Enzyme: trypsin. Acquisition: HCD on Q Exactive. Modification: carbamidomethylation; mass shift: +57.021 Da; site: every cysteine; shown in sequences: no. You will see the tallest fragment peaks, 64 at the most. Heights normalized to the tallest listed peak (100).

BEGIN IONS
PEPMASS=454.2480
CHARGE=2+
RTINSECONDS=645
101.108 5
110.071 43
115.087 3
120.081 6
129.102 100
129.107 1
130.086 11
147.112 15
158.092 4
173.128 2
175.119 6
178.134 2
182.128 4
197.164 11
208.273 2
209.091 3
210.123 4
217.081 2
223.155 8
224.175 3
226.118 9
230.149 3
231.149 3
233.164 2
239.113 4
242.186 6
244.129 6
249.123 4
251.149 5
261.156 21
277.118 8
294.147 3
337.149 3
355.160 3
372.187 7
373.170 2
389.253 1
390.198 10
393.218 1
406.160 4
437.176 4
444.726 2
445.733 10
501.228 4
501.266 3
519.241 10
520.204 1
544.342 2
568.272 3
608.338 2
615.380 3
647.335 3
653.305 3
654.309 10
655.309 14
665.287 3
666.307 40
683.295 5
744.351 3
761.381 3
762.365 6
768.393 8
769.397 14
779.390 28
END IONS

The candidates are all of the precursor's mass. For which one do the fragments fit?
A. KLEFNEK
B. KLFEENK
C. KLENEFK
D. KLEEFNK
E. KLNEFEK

Candidate B, KLFEENK.

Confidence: confident, 99%
Explained peaks: [(147.112, "y1 +K"), (261.156, "y2 +N"), (390.198, "y3 +E"), (519.241, "y4 +E"), (666.307, "y5 +F"), (779.390, "y6 +L"), (242.186, "b2 +KL"), (389.253, "b3 +F"), (647.335, "b5 +EE"), (761.381, "b6 +N"), (129.102, "y1-H2O"), (130.086, "y1-NH3"), (244.129, "y2-NH3"), (372.187, "y3-H2O"), (373.170, "y3-NH3"), (501.228, "y4-H2O"), (762.365, "y6-NH3"), (224.175, "b2-H2O"), (501.266, "b4-NH3"), (744.351, "b6-NH3"), (101.108, "a1"), (445.733, "prec-NH3²⁺"), (406.160, "internal FEE"), (520.204, "internal FEEN"), (120.081, "imm. F")]